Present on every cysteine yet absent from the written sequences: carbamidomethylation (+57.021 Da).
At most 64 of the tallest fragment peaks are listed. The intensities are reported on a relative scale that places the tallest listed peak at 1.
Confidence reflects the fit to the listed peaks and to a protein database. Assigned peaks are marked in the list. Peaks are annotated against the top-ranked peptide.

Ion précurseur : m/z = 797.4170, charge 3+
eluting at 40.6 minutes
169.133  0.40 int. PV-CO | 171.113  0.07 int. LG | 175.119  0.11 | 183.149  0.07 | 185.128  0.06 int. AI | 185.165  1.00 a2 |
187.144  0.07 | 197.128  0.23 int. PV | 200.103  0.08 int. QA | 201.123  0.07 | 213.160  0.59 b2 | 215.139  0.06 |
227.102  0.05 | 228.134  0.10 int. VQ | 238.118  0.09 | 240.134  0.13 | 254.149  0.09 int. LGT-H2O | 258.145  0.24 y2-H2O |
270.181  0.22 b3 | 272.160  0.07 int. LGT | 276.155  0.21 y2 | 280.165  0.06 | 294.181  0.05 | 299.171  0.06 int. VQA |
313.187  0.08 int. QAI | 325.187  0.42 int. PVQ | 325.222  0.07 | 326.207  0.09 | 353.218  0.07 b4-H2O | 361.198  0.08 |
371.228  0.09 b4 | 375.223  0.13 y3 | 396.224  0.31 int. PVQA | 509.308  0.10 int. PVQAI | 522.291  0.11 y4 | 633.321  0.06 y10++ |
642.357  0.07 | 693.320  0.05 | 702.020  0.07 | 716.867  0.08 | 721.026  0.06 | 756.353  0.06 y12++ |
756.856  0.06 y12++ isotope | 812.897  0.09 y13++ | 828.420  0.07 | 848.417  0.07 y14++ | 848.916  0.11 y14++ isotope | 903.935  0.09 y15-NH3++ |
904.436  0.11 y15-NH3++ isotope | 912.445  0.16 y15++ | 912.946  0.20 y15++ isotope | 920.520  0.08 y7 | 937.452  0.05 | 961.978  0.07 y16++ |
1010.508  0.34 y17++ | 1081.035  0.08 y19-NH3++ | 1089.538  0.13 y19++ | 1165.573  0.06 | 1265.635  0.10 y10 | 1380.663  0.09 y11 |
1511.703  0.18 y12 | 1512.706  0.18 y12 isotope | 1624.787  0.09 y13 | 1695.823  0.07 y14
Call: VLGTPVQAIMDTEDRELFVEK
Confidence: almost certain, 99%
Chemical formula: C105H172N26O35S; Precursor mass error: +3.9 ppm; Share of listed intensity explained: 82%; Cleavages seen: 14 of 20; Observed mass: 2389.229 Da; Residues the ladder does not order: V1-L2, T12-D14, R15-L17, E20-K21

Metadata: Proteins were proteolysed with trypsin. The spectra come from Q Exactive, and fragmentation was by HCD.